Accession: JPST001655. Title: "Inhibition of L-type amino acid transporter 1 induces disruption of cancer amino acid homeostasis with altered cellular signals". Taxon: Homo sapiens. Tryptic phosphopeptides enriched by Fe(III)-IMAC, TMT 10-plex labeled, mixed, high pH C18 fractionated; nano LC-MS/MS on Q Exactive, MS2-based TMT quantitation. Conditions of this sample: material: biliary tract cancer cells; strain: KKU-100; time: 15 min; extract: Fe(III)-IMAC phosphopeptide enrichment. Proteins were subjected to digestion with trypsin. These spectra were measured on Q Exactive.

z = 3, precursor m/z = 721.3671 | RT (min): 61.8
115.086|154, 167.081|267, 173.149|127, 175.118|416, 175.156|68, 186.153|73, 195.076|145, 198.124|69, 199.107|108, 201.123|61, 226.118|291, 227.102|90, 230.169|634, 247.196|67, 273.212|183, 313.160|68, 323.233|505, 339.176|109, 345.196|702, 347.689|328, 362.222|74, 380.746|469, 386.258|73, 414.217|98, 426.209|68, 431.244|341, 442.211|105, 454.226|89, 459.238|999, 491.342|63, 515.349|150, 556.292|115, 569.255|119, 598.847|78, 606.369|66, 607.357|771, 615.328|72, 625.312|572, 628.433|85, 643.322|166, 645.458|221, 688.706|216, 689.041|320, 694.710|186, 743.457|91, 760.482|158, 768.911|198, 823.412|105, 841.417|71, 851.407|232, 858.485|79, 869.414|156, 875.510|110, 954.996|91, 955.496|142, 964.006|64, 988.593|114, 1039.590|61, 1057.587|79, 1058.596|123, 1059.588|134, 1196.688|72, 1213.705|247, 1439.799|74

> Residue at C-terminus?
R, arginine.

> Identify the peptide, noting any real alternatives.
1. (+229.16)-DNPS(+79.97)PEPQLDDIK(+229.16)R | confident

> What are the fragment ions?
ion	m/z
y1	175.118
y3	645.458
y3^2	323.233
y4	760.482
y4^2	380.746
y5	875.510
y6	988.593
y8	1213.705
y8^2	607.357
y10	1439.799
b1	345.196
b2	459.238
b3	556.292
y2-NH3	515.349
y3-NH3	628.433
y4-NH3	743.457
y5-NH3	858.485
y8-NH3	1196.688
y8-NH3^2	598.847
b2-NH3	442.211
b4-H3PO4	625.312
b6-H3PO4	851.407
a2	431.244
precursor-H3PO4^3	688.706
internal PQ-CO	198.124
internal PE-CO	199.107
internal PQ	226.118
internal PE	227.102
internal PQLD	454.226
internal PQLDD	569.255
tag ion	230.169
precursor-H3PO4^3 M+1	689.041

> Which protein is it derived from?
ELL-associated factor 1 (EAF1, Q96JC9), residues 162 to 175.